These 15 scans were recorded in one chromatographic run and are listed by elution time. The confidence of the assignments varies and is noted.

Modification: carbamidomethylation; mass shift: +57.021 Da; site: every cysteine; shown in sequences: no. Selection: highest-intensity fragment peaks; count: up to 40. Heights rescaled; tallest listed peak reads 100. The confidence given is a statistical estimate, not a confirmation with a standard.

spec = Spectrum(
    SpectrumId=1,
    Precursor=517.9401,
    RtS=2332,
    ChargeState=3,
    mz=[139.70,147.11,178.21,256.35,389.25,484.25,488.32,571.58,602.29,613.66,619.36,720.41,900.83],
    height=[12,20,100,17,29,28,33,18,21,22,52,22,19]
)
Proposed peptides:
  AKLDSSETTMVK(+114.04)K	0.85
Molecular formula: C64H114N18O24S
Share of listed intensity explained: 26%
Order taken from the database: A1-T8, T9-M10
Fragment ions: y(1) 147.11, y(2) 389.25, y(3) 488.32, y(5) 720.41

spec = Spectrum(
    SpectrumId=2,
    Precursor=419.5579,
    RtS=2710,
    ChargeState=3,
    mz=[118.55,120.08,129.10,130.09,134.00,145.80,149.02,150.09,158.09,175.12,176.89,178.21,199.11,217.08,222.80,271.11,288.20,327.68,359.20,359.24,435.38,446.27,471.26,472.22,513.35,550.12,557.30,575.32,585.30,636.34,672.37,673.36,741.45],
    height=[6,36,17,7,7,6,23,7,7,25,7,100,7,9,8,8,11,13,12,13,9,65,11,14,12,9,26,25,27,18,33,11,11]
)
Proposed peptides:
  NK(+114.04)DLPESALR	0.99
Molecular formula: C52H89N17O19
Share of listed intensity explained: 45%
Order taken from the database: N1-D3
Fragment ions: y(1)-NH3 158.09, y(1) 175.12, y(2) 288.20, y(6)-H2O++ 327.68, y(3) 359.24, y(4) 446.27, int K(+114.04)DL 471.26, b(3) 472.22, y(5)-H2O 557.30, y(5) 575.32, b(4) 585.30, y(6) 672.37

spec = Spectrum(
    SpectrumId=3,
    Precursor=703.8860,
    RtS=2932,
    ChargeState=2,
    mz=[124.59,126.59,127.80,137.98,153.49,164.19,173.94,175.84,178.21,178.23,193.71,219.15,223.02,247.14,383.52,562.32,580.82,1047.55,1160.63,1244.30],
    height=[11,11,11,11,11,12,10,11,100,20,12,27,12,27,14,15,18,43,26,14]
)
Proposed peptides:
  VFIDK(+114.04)QTNLSK	0.85
Molecular formula: C62H103N17O20
Share of listed intensity explained: 38%
Order taken from the database: V1-F2, D4-Q6, T7-K11
Fragment ions: a(2) 219.15, b(2) 247.14, y(5) 562.32, y(9)++ 580.82, y(8) 1047.55, y(9) 1160.63

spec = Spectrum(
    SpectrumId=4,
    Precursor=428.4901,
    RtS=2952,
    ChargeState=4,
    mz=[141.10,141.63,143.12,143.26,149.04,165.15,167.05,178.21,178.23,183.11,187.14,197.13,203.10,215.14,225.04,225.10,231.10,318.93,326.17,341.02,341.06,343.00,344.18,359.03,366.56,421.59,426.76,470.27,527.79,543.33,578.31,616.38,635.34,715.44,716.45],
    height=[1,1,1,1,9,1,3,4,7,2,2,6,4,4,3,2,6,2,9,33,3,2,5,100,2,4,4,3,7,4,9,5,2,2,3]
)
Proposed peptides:
  LTEVLTDSHVK(+114.04)VQK	0.95
Molecular formula: C74H127N21O25
Share of listed intensity explained: 22%
Order taken from the database: L1-T2, V4-L5, K11-K14
Fragment ions: a(2) 187.14, b(2)-H2O 197.13, b(2) 215.14, b(3)-H2O 326.17, b(3) 344.18, y(6)++ 426.76, y(7)++ 470.27, y(8)++ 527.79, y(9)++ 578.31, y(4) 616.38, y(5) 715.44

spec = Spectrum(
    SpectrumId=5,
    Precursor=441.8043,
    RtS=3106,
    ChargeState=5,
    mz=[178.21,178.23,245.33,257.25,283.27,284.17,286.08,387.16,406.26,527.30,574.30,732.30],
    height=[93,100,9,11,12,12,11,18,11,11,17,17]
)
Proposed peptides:
  DRDMDELK(+114.04)KEVSMDDHK	0.30
  DRDMDELKK(+114.04)EVSMDDHK	0.25
Localization is not certain.
Fragment ions (first sequence): y(2) 284.17, b(3) 387.16, y(6) 732.30

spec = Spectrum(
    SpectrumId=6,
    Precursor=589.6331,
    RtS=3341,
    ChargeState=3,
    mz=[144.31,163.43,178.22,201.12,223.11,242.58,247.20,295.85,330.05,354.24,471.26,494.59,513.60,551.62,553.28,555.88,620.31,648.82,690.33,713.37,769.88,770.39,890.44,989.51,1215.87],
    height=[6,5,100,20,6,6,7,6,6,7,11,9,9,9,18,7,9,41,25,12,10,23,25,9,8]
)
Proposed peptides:
  DIK(+114.04)GSYVSIHSSGFR	0.99
Molecular formula: C77H119N23O25
Share of listed intensity explained: 45%
Order taken from the database: D1-I2, S5-Y6, S8-I9, S11-R15
Fragment ions: a(2) 201.12, b(3) 471.26, y(13)+++ 513.60, y(5) 553.28, y(11)++ 620.31, y(12)++ 648.82, y(6) 690.33, y(13)++ 769.88, y(8) 890.44, y(9) 989.51

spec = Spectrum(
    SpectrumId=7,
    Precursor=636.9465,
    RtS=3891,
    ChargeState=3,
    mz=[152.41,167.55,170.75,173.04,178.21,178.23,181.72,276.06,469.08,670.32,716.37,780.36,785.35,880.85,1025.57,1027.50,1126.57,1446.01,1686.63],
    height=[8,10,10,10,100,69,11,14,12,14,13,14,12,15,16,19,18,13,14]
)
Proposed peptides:
  MDCYNVVK(+114.04)DSWYSK	0.90
Molecular formula: C83H121N21O27S2
Share of listed intensity explained: 16%
Order taken from the database: M1-V6, S10-K14
Fragment ions: y(5) 670.32, y(6) 785.35, y(7) 1027.50, y(8) 1126.57

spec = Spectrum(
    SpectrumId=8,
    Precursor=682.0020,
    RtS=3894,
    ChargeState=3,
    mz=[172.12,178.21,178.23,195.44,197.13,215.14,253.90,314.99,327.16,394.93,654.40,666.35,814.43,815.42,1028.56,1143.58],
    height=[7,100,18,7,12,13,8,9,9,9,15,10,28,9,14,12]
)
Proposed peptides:
  ELEASEELDTICPK(+114.04)APK	0.65
  ELEASEELDTICPKAPK(+114.04)	0.20
Localization is not certain.
Fragment ions (first sequence): a(2) 215.14, y(5) 654.40, y(6) 814.43, y(8) 1028.56, y(9) 1143.58

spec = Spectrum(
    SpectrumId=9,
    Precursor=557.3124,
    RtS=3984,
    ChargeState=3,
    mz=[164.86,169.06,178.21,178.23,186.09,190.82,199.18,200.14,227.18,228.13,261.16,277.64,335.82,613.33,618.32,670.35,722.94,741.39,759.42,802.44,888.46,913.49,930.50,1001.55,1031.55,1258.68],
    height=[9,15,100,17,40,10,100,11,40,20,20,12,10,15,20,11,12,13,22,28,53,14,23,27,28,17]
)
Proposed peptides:
  GQILNLTQALK(+114.04)DNK	0.95
Molecular formula: C71H124N22O24
Share of listed intensity explained: 28%
Order taken from the database: G1-Q2, N5-L6, A9-L10, K11-D12, N13-K14
Fragment ions: b(2)-NH3 169.06, b(2) 186.09, y(2) 261.16, y(4) 618.32, y(6) 802.44, y(7) 930.50, y(8) 1031.55, y(10) 1258.68

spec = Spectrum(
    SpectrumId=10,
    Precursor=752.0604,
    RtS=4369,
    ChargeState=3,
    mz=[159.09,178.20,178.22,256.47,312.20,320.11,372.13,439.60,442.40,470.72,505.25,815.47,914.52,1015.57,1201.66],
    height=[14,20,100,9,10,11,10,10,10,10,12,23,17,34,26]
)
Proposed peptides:
  CPNPTK(+114.04)QIWTVNEALIQK	0.90
Molecular formula: C99H160N28O30S
Share of listed intensity explained: 42%
Order taken from the database: C1-N3, P4-Q7, N12-K18
Fragment ions: immonium W 159.09, b(3) 372.13, b(7)++ 470.72, y(7) 815.47, y(8) 914.52, y(9) 1015.57, y(10) 1201.66

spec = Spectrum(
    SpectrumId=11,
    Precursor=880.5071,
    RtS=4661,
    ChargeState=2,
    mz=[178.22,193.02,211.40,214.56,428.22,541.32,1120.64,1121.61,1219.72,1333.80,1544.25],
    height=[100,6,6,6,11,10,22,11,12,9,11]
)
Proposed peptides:
  NAK(+114.04)LVGQSIIAYLQK	0.60
Fragment ions: b(3) 428.22, b(4) 541.32, y(10) 1120.64, b(10)-NH3 1121.61, y(11) 1219.72

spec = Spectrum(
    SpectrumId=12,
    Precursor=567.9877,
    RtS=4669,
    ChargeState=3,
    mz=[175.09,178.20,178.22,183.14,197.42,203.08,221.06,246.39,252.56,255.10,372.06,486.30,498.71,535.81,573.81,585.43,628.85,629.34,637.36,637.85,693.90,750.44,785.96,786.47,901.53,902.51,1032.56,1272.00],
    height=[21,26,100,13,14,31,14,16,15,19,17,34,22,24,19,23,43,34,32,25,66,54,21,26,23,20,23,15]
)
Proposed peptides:
  MAILQIMK(+114.04)ELNKR	0.55
  MAILQIMKELNK(+114.04)R	0.45
Localization is not certain.
Fragment ions (first sequence): a(2) 175.09, b(2) 203.08, y(9)-NH3++ 628.85, y(9)++ 637.36, y(10)++ 693.90, y(11)++ 750.44, y(12)++ 785.96, y(12)++ M+1 786.47, y(6) 901.53, y(7) 1032.56

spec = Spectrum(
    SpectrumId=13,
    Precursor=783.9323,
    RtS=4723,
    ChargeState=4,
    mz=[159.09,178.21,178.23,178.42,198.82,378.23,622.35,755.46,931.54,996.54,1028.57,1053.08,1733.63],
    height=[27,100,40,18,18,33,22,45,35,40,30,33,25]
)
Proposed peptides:
  EDPPRPTPRPPPSAALLAGALWSPGLAK(+114.04)R	0.60
Fragment ions: immonium W 159.09, y(6)++ 378.23, y(6) 755.46, b(20)++ 996.54, y(8) 1028.57, b(21)++ 1053.08

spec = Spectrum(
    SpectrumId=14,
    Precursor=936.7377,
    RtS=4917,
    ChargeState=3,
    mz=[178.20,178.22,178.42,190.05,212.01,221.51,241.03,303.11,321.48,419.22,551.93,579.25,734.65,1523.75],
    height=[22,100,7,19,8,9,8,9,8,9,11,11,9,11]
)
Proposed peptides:
  (+42.01)-M(+15.99)EDMNEYSNIEEFAEGSK(+114.04)INASK	0.45
  (+42.01)-MEDM(+15.99)NEYSNIEEFAEGSK(+114.04)INASK	0.10
Localization is not certain.
Fragment ions (first sequence): b(1) 190.05, y(4) 419.22, y(13) 1523.75

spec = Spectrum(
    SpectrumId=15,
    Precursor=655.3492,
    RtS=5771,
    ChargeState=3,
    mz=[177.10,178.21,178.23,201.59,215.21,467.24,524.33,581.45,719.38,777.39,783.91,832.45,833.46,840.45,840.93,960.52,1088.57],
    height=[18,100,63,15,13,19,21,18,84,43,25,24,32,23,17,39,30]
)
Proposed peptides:
  (-17.03)-QK(+114.04)YFLVGAGAIGCELLK	0.90
Molecular formula: C90H142N22O25S
Share of listed intensity explained: 41%
Order taken from the database: Q1-L5, G9-A10, G12-K17
Fragment ions: b(7)++ 467.24, y(6) 719.38, b(5) 777.39, y(7) 832.45, y(9) 960.52, y(11) 1088.57

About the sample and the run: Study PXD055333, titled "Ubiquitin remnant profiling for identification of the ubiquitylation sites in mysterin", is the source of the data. Sample: Homo sapiens. The proteins underwent trypsin digestion. Mass spectrometer Orbitrap Fusion Lumos, fragmentation HCD.